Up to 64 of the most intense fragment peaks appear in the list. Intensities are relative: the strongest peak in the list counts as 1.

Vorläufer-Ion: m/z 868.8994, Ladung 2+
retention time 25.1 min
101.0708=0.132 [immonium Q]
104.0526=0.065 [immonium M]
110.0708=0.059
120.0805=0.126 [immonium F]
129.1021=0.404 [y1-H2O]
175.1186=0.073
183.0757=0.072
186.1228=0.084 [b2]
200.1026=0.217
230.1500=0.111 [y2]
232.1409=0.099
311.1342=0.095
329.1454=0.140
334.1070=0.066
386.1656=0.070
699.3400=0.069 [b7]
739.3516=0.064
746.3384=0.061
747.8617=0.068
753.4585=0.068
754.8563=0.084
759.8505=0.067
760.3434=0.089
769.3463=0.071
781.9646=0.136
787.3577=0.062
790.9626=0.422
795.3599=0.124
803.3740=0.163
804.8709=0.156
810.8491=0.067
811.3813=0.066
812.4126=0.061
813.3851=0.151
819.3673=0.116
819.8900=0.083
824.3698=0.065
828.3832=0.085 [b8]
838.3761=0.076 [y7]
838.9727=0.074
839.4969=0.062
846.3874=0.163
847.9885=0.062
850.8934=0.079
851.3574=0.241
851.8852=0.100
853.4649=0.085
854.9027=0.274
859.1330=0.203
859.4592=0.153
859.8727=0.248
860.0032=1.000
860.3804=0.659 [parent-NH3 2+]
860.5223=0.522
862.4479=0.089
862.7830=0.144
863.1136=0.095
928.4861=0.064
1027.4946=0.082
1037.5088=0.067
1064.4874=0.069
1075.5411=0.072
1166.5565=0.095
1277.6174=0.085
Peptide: KGQGDNVEAQMSDFT[Dehydrated]K
Certainty: outside chance, 25%
Other contenders: KGQGDNVEAQMS[Dehydrated]DFTK - outside chance, 5%
Measured neutral mass: 1735.784 Da

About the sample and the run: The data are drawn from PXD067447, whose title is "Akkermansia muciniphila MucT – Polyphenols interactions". Sampled organism(s): Akkermansia muciniphila ATCC BAA-835. Enzymatic digestion was performed using trypsin. The peptide ions were fragmented by HCD; the mass spectrometer was Orbitrap Exploris 480.